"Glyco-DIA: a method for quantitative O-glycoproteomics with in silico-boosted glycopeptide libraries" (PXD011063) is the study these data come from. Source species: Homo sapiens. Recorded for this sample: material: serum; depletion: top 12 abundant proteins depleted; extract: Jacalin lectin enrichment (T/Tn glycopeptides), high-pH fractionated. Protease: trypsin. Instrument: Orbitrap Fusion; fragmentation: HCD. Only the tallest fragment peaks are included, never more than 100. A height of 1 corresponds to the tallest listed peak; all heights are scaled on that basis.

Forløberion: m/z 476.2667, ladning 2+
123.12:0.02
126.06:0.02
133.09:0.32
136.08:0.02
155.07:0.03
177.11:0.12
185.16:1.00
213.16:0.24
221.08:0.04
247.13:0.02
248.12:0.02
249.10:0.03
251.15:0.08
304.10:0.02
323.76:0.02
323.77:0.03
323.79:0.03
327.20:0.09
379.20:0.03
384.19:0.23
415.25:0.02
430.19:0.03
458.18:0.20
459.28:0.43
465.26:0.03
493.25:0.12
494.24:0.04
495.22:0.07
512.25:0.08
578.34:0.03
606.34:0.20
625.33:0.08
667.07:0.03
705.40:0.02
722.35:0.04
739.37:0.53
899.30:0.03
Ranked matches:
- LVNLQHLD: 99%
Mods: none
Formula: C42H70N12O13
Monoisotopic mass: 950.5185 Da
Organism: Homo sapiens
Neutral mass: 950.519 Da
Cleavage: one end was not made by the enzyme
Peak assignments:
ion	m/z
a(2)	185.16
b(2)	213.16
y(2)	247.13
y(4)-NH3++	248.12
int HL	251.15
b(3)	327.20
y(3)	384.19
int NLQH	493.25
y(4)-H2O	494.24
y(4)-NH3	495.22
y(4)	512.25
y(5)	625.33
b(6)	705.40
y(6)-NH3	722.35
y(6)	739.37